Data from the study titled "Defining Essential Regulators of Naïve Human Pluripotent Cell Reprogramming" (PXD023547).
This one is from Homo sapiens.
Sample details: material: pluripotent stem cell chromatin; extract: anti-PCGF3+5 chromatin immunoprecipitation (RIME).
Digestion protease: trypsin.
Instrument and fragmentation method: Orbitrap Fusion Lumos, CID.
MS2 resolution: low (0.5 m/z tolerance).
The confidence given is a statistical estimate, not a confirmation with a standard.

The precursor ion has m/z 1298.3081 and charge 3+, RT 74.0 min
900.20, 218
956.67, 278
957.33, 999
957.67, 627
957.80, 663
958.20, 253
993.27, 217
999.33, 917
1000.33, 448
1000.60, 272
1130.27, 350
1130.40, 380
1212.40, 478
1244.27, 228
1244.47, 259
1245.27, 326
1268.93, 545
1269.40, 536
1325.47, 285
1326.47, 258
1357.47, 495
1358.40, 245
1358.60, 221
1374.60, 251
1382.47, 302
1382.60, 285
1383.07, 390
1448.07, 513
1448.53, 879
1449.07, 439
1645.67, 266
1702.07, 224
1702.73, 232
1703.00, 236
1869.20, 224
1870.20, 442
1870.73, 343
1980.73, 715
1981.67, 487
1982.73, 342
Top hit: (+304.21)-ADN(+0.98)NFNK(+304.21)EQQNAFYEILNMPNLNEEQR
Estimated confidence: 0.20
Not ruled out: (+304.21)-ADNN(+0.98)FNK(+304.21)EQQNAFYEILNMPNLNEEQR (0.15); (+304.21)-ADNNFN(+0.98)K(+304.21)EQQNAFYEILNMPNLNEEQR (0.15); (+304.21)-ADNNFNK(+304.21)EQQN(+0.98)AFYEILNMPNLNEEQR (0.15); anything else (0.35)
Positional isomers that this scan does not fully resolve.
Precursor neutral mass: 3891.902 Da
Annotation (best match):
b11(2+)	957.33
y8	999.33
y16	1980.73
b16(2+)	1268.93
b19(2+)	1448.07
y11	1357.47
y16 iso1	1981.67
b15(2+)	1212.40
y8 iso1	1000.33
y9	1130.40
b18(2+)	1382.47
b17(2+)	1325.47
y10	1244.47
y11 iso1	1358.40
y25(2+)	1702.07
b10(2+)	900.20